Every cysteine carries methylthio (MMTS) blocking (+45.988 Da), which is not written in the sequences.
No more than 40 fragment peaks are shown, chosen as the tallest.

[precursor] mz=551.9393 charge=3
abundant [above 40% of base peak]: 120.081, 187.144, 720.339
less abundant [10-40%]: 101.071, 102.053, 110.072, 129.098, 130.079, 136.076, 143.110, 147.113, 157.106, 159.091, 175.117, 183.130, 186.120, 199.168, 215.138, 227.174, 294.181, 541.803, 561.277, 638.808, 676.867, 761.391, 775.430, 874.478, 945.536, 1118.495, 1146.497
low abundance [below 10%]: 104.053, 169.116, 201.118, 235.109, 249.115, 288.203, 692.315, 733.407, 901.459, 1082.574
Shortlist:
1. TLYGRPNWENEFK - high, 90%
Chemical formula: C76H108N20O22
Mass error: +0.8 ppm
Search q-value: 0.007
Order not fixed by the main ion series: T1-L2, G4-E11
Explained peaks: a2 187.144, immonium F 120.081, y11 2+ 720.339, immonium Y 136.076, y1 147.113, y2 294.181, immonium W 159.091, b2 215.138, y10 2+ 638.808

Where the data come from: Species of origin: Gallus gallus. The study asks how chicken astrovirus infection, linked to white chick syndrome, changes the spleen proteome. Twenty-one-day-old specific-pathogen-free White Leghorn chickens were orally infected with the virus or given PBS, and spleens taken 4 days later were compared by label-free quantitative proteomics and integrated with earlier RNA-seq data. Conditions of this sample: strain: specific-pathogen-free White Leghorn; material: spleen; time: 4 days post-infection. Enzymatic digestion was performed using trypsin. What were the spectra measured on? Q Exactive.